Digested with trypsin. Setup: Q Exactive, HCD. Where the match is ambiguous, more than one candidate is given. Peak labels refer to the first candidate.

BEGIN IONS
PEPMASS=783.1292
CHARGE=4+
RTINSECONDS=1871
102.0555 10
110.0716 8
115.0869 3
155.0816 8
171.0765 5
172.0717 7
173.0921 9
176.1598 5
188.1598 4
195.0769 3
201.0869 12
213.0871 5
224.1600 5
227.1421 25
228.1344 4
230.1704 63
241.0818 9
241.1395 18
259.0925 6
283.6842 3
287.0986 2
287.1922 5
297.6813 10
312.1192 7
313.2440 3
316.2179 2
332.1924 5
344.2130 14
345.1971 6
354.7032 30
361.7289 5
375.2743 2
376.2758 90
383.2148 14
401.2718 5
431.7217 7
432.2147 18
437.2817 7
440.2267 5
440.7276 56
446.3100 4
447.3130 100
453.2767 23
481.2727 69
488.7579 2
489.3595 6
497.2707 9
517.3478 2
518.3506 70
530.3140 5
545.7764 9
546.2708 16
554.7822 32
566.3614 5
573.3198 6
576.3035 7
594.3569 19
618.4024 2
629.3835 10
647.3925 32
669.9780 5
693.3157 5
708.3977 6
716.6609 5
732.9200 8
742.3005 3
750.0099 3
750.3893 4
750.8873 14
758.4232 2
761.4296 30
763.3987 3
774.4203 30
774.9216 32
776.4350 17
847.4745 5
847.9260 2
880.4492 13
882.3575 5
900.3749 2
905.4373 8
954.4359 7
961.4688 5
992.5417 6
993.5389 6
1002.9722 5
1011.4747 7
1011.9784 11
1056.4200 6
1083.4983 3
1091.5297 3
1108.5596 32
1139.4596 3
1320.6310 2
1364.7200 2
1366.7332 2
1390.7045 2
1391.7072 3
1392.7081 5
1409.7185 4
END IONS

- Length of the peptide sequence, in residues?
  Its length is 26 residues.

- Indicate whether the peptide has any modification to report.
  Yes, the peptide carries a TMT 6/10/11-plex tag on the N-terminus and a TMT 6/10/11-plex tag on K26.

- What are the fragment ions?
  376.2758 -> y(1) | 447.3130 -> y(2) | 224.1600 -> y(2)++ | 518.3506 -> y(3) | 647.3925 -> y(4) | 776.4350 -> y(5) | 847.4745 -> y(6) | 847.9260 -> y(14)++ | 905.4373 -> y(15)++ | 1011.4747 -> y(17)++ | 287.1922 -> b(1) | 344.2130 -> b(2) | 481.2727 -> b(3) | 241.1395 -> b(3)++ | 594.3569 -> b(4) | 297.6813 -> b(4)++ | 708.3977 -> b(5) | 354.7032 -> b(5)++ | 383.2148 -> b(6)++ | 880.4492 -> b(7) | 440.7276 -> b(7)++ | 993.5389 -> b(8) | 497.2707 -> b(8)++ | 1108.5596 -> b(9) | 554.7822 -> b(9)++ | 1320.6310 -> b(11) | 669.9780 -> b(17)+++ | 629.3835 -> y(4)-H2O | 758.4232 -> y(5)-H2O | 954.4359 -> y(16)-NH3++ | 1002.9722 -> y(17)-NH3++ | 431.7217 -> b(7)-H2O++ | 432.2147 -> b(7)-NH3++ | 488.7579 -> b(8)-NH3++ | 1091.5297 -> b(9)-NH3 | 545.7764 -> b(9)-H2O++ | 546.2708 -> b(9)-NH3++ | 316.2179 -> a(2) | 453.2767 -> a(3) | 566.3614 -> a(4) | 155.0816 -> internal-TA-H2O | 172.0717 -> internal-NG | 173.0921 -> internal-TA | 201.0869 -> internal-AE | 213.0871 -> internal-DP | 228.1344 -> internal-LN | 241.0818 -> internal-EE-H2O | 259.0925 -> internal-EE | 287.0986 -> internal-NGD | 742.3005 -> internal-PDDREE | 102.0555 -> imm(E) | 110.0716 -> imm(H) | 230.1704 -> tag ion | 1011.9784 -> y(17)++ isotope

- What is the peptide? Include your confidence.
  [TMT6plex]-GGHLNGDLDPDDREEGTSSTAEEAAK[TMT6plex]
Est. probability: 0.99
Competing matches: none found

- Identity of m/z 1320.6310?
  Ion: b(11). m/z: 1320.6310. Corresponds to the first 11 residues (GGHLNGDLDPD), charge 1+.